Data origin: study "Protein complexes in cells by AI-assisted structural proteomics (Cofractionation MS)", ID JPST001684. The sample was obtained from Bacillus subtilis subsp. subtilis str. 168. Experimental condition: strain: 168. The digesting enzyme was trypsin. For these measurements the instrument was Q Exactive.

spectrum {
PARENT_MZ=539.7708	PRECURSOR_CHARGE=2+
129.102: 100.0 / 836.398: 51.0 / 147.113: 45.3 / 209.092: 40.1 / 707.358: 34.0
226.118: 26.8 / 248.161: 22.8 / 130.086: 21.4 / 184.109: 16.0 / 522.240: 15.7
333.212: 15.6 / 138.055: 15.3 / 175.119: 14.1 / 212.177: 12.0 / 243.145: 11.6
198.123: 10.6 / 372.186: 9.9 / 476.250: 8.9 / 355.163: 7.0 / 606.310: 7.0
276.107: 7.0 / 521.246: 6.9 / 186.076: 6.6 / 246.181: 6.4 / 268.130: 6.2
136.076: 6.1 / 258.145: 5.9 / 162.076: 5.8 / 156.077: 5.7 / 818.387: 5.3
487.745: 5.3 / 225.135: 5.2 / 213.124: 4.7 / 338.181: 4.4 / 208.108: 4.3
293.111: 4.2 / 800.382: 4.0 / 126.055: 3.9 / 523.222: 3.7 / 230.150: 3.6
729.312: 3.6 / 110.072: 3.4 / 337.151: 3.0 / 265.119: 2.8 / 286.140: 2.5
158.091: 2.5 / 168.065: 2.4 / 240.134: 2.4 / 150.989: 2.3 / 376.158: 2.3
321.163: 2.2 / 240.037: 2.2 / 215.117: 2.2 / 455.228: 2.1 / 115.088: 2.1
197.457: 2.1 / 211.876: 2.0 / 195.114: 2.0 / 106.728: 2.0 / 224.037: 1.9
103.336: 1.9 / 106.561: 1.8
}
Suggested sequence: NKETSADSVK, probability 99%
Mods: none | Elemental formula: C43H75N13O19 | Monoisotopic mass: 1077.5302 Da | Precursor mass error: -2.9 ppm | Share of listed intensity explained: 55% | Backbone bonds with an ion: 6 of 9 | Taxon: Bacillus subtilis | Measured neutral mass: 1077.527 Da | Order taken from the database: N1-K2, S5-D7
Marked peaks: 129.102 y1-H2O, 130.086 y1-NH3, 147.113 y1, 225.135 b2-H2O, 226.118 b2-NH3, 243.145 b2, 246.181 y2, 333.212 y3, 355.163 b3-NH3, 372.186 b3, 455.228 b4-H2O, 606.310 y6, 707.358 y7, 729.312 b7-NH3, 818.387 y8-H2O, 836.398 y8